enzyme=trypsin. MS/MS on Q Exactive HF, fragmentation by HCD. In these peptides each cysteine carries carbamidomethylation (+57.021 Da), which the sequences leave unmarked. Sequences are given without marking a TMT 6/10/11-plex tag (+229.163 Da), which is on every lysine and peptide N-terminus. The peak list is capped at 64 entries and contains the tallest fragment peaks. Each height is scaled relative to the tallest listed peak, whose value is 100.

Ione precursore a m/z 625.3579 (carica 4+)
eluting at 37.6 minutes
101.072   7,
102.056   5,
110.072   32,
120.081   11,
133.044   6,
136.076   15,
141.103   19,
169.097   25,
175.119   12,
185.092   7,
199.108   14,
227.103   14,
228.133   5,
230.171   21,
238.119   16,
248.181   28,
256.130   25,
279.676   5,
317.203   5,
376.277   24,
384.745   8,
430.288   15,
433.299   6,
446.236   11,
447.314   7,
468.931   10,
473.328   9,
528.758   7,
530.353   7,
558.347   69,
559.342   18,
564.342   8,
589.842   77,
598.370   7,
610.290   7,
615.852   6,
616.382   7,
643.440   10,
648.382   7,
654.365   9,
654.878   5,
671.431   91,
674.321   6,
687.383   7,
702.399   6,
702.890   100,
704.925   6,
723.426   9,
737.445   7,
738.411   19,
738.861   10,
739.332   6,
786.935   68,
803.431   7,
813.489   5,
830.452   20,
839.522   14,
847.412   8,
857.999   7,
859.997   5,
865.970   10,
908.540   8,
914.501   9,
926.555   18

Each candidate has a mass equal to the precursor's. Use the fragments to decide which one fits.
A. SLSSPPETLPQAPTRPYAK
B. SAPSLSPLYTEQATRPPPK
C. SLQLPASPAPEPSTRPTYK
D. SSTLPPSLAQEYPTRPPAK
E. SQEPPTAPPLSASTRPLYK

SLQLPASPAPEPSTRPTYK, choice C. Matches (b and y ions) = 4 for A, 3 for B, 17 for C, 3 for D and 2 for E.

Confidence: 99%
Fragment ions: {"immonium Q": 101.07, "immonium E": 102.06, "immonium Y": 136.08, "internal PA-CO": 141.10, "internal PA": 169.10, "internal SP": 185.09, "internal PT": 199.11, "internal PE": 227.10, "whole tag": 230.17, "internal PAS-H2O": 238.12, "internal PAS": 256.13, "b1+": 317.20, "y1+": 376.28, "b2+": 430.29, "y10+++": 468.93, "a3+": 530.35, "b3+": 558.35, "y8++": 589.84, "a4+": 643.44, "y9++": 654.37, "b4+": 671.43, "y10++": 702.89, "y4+": 737.45, "y11++": 738.41, "y12++": 786.94, "y13++": 830.45, "b6+": 839.52, "y14++": 865.97, "b7-H2O+": 908.54, "y15++": 914.50, "b7+": 926.56}